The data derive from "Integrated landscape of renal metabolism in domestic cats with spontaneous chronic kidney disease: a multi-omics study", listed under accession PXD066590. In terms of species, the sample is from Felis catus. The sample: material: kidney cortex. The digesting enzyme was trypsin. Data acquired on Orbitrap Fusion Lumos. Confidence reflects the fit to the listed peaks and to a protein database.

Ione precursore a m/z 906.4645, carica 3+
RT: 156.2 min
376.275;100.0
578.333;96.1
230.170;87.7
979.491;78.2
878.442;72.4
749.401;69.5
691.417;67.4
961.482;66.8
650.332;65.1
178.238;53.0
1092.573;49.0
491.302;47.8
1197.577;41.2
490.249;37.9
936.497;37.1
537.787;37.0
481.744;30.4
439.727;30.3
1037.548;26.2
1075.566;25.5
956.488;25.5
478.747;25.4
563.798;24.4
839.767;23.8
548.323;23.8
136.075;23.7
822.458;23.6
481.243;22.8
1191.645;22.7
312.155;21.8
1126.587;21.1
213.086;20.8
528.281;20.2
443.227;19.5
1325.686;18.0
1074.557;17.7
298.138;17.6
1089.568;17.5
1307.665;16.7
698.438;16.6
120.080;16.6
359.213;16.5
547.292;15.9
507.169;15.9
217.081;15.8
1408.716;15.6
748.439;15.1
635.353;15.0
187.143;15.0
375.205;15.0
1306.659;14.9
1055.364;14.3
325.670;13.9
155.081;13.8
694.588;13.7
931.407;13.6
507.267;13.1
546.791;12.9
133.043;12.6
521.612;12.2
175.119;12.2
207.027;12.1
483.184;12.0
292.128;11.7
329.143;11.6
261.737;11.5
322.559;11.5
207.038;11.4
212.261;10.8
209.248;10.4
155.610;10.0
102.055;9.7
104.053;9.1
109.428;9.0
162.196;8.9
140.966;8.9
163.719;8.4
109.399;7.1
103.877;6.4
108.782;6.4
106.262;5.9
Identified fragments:
* 376.275 = y1 +K(tmt)
* 491.302 = y2 +D
* 578.333 = y3 +S
* 691.417 = y4 +L
* 822.458 = y5 +M
* 936.497 = y6 +N
* 1037.548 = y7 +T
* 1197.577 = y8 +C(cam)
* 359.213 = b1 +(tmt)-E
* 650.332 = b3 +YQ
* 749.401 = b4 +V
* 878.442 = b5 +E
* 979.491 = b6 +T
* 1092.573 = b7 +I
* 1191.645 = b8 +V
* 1306.659 = b9 +D
* 961.482 = b6-18
* 1074.557 = b7-18
* 217.081 = DT internal
* 292.128 = YQ internal
* 507.169 = C(cam)TNM internal
* 102.055 = E immonium
* 104.053 = M immonium
* 133.043 = C(cam) immonium
* 136.075 = Y immonium
* 230.170 = tag ion
* 1307.665 = b9 iso1
Top hit: (tmt)-EYQVETIVDTLC(cam)TNMLSDK(tmt) [99%]
Calculated monoisotopic mass: 2716.3705 Da
Mass error: +0.4 ppm
Explained intensity: 55%
Cleavages seen: 16 of 18
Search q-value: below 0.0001
Source protein: TATA-binding protein interacting (TIP20) domain-containing protein (CAND1, A0ABI7XIP5)
Location: 81-99
Species: Felis catus
Order not shown by the fragments: Y2-Q3, T10-L11